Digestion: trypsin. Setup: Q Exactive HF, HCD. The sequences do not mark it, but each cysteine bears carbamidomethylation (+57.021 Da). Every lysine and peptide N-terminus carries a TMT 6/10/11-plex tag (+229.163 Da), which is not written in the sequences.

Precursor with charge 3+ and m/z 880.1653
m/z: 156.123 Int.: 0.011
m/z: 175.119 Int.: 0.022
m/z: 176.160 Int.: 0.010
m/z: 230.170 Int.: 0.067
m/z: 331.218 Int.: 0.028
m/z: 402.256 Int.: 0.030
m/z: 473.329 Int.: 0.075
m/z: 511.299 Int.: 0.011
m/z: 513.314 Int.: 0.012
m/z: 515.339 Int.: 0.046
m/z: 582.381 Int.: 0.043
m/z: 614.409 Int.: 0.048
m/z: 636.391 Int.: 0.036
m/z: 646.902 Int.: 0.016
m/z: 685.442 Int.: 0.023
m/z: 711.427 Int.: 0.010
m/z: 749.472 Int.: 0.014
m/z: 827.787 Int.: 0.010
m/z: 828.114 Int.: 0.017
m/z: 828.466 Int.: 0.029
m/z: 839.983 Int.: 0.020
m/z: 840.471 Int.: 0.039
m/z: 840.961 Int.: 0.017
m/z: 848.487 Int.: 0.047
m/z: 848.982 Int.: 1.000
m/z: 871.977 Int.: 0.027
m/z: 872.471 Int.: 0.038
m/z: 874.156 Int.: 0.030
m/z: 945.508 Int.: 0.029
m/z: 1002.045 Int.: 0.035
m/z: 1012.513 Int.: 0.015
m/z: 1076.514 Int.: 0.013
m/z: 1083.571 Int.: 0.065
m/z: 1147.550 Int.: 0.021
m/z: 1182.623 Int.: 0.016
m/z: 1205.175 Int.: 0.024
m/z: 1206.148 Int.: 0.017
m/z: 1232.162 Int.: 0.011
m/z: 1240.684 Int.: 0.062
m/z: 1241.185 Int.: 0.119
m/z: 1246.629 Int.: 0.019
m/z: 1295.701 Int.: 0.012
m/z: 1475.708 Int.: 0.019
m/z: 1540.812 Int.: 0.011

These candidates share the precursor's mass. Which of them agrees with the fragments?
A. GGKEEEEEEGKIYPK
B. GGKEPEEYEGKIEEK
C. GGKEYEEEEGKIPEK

A; GGKEEEEEEGKIYPK. Match counts for b and y ions: 11 for A, 0 for B and 0 for C.

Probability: 99%
Fragment ions: {"230.170": "tag ion", "473.329": "y2", "582.381": "y6++", "636.391": "y3", "646.902": "y7++", "711.427": "y8++", "749.472": "y4", "840.471": "y10++", "874.156": "prec-H2O+++", "945.508": "b11++", "1002.045": "b12++", "1083.571": "b13++", "1475.708": "b9"}